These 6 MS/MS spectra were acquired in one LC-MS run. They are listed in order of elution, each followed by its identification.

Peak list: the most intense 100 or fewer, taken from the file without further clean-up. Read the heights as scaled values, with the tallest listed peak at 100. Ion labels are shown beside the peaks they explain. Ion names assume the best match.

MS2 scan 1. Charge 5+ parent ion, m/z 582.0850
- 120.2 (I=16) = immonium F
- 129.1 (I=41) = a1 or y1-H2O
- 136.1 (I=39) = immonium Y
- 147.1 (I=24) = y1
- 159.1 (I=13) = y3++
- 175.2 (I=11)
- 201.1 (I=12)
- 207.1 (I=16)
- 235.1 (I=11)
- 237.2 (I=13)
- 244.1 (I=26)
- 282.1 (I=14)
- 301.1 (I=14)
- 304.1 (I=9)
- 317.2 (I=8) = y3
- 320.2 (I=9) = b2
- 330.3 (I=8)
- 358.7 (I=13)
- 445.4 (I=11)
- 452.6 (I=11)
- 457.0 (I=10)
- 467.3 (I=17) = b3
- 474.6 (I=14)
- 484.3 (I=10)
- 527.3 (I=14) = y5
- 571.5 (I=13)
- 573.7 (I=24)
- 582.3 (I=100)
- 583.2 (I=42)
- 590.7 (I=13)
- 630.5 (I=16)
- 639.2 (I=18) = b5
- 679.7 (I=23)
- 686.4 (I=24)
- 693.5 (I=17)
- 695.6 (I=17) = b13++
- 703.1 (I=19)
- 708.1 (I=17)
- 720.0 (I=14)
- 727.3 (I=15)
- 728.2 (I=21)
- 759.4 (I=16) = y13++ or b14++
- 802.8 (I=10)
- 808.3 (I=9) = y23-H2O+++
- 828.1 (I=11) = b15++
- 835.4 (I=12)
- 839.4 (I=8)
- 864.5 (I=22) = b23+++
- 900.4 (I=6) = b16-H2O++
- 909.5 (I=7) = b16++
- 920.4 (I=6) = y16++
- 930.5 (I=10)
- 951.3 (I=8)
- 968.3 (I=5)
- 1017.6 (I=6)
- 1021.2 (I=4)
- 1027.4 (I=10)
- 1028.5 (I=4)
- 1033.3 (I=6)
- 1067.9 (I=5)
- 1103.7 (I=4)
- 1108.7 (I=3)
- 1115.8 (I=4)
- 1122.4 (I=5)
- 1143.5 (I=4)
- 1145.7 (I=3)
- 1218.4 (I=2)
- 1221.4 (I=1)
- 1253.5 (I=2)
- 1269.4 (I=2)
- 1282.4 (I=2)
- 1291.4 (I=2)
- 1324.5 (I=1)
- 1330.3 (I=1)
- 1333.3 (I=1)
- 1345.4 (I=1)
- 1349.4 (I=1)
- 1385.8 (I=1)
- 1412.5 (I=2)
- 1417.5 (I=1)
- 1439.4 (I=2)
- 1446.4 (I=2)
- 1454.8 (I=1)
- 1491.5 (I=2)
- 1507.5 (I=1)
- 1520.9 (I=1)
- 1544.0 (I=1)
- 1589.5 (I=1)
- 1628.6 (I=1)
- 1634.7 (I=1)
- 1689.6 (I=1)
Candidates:
1. RYFDGSGGNNHALQHYQETGFPLAVK: 90%

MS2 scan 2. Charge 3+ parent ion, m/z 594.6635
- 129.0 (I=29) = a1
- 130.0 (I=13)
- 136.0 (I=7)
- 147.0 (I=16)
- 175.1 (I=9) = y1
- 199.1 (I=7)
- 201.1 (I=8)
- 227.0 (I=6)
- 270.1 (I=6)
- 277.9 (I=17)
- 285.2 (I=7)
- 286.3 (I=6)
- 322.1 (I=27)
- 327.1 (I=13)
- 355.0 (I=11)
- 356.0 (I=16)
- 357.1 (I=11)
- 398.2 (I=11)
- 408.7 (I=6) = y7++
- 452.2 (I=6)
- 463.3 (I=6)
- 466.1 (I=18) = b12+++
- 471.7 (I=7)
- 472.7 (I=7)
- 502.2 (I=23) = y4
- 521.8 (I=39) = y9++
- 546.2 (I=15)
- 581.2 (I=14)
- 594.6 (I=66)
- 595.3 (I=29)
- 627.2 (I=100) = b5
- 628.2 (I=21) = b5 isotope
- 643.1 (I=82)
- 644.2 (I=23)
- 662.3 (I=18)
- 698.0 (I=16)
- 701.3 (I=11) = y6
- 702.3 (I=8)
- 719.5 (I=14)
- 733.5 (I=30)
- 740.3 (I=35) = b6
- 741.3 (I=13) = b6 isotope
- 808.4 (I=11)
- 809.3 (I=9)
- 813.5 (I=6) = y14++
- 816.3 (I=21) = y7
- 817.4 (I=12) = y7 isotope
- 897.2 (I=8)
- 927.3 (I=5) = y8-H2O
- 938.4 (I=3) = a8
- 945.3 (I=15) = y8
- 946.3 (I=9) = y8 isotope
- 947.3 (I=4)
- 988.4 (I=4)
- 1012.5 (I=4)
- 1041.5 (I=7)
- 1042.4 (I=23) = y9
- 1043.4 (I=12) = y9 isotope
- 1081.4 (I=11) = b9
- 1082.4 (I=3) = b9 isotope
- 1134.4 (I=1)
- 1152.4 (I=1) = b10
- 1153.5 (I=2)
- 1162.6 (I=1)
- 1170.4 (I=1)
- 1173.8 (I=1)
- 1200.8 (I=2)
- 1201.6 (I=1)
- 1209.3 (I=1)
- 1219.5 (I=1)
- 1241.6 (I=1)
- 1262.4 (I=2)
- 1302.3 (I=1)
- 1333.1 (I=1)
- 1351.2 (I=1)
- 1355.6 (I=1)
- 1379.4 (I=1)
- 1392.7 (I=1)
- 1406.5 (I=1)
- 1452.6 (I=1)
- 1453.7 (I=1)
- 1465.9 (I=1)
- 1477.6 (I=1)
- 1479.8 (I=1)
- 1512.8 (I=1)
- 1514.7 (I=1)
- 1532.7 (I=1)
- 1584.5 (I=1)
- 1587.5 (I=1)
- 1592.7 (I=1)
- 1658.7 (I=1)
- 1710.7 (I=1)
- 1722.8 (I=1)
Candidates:
1. RIELDIPEDAKDVIR: 99%

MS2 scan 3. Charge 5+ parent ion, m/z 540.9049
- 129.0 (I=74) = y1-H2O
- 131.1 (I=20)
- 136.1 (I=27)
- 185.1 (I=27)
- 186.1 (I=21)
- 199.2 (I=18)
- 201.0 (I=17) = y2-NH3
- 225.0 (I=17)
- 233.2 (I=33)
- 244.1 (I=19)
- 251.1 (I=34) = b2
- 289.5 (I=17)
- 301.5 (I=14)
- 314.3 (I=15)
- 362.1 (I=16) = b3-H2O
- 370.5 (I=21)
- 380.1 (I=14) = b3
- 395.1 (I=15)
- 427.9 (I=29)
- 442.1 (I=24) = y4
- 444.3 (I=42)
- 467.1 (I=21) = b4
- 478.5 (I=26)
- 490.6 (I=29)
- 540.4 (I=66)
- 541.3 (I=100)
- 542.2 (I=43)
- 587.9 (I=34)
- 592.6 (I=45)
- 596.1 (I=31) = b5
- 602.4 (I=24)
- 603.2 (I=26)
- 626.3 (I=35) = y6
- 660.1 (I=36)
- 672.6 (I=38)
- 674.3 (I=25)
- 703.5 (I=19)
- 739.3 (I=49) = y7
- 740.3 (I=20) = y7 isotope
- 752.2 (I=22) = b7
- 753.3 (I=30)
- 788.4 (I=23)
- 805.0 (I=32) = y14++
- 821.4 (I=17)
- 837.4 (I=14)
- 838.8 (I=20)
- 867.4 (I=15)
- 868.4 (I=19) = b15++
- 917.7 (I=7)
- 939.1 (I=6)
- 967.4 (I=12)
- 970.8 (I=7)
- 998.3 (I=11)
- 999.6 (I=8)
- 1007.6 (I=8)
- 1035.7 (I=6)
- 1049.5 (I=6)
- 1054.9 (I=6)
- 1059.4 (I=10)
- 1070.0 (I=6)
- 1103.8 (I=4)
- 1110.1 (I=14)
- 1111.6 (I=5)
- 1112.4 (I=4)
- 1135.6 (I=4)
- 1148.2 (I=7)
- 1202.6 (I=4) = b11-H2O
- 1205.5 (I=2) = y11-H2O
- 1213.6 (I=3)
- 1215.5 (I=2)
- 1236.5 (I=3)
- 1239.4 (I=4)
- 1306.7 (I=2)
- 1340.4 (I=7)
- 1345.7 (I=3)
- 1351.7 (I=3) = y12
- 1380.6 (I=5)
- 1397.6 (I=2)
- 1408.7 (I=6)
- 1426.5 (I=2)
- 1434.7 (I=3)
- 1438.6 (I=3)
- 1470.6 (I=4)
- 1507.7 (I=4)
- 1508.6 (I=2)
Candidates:
1. HLESEVGVLQKEKEELILALHSAK: 99%

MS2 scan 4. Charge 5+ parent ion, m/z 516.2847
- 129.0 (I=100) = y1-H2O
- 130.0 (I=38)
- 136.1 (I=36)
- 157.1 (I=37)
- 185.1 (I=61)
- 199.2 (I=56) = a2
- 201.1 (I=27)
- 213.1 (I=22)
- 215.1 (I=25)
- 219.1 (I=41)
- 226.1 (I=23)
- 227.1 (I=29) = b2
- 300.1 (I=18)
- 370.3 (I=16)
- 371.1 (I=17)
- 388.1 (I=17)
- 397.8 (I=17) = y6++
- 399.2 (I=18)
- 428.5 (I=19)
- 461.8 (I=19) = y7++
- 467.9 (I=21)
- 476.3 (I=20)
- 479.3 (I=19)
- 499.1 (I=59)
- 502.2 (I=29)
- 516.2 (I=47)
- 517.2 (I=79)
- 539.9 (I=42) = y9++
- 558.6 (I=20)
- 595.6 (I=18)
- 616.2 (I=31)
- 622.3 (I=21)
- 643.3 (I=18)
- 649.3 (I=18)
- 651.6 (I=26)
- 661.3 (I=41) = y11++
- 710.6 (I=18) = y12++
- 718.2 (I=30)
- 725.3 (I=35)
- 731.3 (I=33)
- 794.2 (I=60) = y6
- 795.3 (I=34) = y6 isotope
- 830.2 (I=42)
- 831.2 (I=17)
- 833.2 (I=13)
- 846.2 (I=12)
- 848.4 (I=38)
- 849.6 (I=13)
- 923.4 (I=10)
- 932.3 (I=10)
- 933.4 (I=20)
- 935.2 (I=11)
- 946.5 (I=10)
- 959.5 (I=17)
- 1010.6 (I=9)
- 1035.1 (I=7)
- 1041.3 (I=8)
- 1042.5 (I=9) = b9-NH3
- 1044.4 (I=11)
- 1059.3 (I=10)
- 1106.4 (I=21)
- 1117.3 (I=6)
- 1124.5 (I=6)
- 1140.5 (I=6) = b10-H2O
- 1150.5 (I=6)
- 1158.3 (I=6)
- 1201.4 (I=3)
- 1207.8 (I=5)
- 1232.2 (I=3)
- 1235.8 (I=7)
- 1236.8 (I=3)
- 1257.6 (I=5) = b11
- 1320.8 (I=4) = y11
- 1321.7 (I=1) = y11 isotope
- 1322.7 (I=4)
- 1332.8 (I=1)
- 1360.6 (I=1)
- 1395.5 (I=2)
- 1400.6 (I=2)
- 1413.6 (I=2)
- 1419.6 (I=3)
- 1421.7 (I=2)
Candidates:
1. ILMDKPEMTVVLEGVKPHQWVK: 90%

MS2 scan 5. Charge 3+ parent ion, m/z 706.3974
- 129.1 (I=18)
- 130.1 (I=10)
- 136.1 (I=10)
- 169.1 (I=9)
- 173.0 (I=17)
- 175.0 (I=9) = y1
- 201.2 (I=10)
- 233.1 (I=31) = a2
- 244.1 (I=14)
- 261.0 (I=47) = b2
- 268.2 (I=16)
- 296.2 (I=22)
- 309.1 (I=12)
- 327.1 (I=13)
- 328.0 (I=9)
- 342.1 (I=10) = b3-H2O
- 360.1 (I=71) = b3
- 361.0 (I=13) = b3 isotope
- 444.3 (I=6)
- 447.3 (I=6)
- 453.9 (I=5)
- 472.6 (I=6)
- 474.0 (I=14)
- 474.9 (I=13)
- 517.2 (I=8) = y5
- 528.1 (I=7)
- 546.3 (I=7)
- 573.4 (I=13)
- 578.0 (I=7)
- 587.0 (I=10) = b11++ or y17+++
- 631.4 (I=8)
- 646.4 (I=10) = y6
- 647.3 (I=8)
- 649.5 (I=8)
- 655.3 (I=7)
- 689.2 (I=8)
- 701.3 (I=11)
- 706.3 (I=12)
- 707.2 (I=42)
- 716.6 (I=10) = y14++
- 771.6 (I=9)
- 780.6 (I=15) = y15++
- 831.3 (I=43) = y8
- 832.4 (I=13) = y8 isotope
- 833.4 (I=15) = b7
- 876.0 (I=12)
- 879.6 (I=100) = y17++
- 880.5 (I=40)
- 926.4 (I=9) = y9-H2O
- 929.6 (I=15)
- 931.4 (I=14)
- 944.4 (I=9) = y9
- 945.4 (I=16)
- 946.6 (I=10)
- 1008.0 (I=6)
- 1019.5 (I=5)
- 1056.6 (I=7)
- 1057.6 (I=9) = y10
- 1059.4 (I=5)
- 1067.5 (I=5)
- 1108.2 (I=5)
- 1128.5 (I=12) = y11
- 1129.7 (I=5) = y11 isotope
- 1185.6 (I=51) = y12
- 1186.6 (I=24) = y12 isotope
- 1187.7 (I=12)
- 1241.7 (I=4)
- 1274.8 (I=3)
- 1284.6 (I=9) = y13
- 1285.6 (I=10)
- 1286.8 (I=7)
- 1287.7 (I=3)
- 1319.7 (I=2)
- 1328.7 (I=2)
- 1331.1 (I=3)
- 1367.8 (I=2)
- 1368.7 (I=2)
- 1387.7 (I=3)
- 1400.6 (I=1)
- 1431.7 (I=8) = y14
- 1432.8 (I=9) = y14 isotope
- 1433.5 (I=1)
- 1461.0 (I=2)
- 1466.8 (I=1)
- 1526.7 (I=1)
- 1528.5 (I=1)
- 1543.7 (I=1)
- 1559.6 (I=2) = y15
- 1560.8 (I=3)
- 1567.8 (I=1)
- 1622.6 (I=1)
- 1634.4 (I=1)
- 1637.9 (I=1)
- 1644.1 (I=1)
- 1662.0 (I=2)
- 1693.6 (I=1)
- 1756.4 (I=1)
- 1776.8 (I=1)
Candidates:
1. M(ox)LVPTQFVGAIIGKEGATIR: 99%

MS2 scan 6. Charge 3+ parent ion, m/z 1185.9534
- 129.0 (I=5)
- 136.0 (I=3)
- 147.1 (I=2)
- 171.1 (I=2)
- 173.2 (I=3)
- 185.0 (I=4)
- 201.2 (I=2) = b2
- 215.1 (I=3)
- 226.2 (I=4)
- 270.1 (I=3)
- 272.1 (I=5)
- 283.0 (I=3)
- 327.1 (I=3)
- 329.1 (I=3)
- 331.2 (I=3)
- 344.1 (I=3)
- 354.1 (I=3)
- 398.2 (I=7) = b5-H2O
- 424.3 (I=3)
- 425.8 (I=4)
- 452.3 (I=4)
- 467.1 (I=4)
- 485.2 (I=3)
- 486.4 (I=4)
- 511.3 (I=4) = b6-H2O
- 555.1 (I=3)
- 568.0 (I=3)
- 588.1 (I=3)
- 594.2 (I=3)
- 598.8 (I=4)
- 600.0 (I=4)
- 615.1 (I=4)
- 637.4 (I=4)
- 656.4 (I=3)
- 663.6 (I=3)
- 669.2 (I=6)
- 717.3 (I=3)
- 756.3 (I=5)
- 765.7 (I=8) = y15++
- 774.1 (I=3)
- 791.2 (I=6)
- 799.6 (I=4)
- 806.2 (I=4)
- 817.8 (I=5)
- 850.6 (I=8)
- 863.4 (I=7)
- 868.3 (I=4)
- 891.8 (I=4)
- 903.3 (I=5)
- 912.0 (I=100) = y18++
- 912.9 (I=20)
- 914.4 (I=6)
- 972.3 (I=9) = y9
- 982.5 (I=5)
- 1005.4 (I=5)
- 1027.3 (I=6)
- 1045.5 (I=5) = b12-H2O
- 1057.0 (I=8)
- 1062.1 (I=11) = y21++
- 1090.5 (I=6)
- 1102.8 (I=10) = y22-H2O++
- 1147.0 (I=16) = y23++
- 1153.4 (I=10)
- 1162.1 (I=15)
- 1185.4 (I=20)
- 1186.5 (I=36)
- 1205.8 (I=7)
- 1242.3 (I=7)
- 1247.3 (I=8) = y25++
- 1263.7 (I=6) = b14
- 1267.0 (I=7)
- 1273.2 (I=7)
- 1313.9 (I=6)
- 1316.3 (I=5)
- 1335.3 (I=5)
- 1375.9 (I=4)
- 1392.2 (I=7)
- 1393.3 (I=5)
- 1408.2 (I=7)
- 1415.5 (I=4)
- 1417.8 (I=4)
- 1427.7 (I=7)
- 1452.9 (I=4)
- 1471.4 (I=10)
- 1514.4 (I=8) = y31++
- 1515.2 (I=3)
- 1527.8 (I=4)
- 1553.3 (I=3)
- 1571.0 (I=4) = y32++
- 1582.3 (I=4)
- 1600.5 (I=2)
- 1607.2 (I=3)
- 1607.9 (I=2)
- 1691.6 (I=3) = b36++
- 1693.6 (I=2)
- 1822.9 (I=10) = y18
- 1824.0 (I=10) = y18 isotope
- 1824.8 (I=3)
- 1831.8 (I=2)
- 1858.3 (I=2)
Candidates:
1. TVGSALSSAGMTSIAVNSVPPVSSSAPKPTSWAAIAR: 90%

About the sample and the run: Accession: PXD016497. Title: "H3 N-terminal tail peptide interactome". In terms of species, the sample is from Xenopus laevis. Protease for the digest: trypsin. These are HCD spectra acquired on Orbitrap Fusion. Fragment masses are of low resolution, good to about 0.5 m/z.